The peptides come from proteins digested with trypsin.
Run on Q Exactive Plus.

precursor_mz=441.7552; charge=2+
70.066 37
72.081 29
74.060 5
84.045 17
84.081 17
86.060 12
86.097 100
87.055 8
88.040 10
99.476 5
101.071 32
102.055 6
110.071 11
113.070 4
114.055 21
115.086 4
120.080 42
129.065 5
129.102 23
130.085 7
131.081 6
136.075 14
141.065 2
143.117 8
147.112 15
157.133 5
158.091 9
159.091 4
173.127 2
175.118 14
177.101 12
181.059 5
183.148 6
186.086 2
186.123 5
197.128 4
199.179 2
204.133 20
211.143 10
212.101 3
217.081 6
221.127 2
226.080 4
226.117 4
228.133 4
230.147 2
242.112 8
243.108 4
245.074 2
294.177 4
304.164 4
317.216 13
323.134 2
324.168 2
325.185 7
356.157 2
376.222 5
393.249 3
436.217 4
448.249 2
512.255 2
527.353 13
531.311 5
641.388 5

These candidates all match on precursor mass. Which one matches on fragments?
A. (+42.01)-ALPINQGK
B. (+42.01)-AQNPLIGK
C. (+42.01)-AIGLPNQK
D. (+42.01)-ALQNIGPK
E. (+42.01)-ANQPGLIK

The answer is B, (+42.01)-AQNPLIGK.

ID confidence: 99%
Fragment matches: 70.07 is Imm-P, 84.05 is Imm-Q-NH3, 84.08 is Imm-K-NH3, 86.06 is a(1), 86.10 is Imm-L/I, 87.06 is Imm-N, 101.07 is Imm-Q, 114.06 is b(1), 129.10 is y(1)-H2O, 130.09 is y(1)-NH3, 147.11 is y(1), 186.12 is y(2)-H2O, 204.13 is y(2), 242.11 is b(2), 317.22 is y(3), 325.19 is int NPL, 356.16 is b(3), 527.35 is y(5), 641.39 is y(6)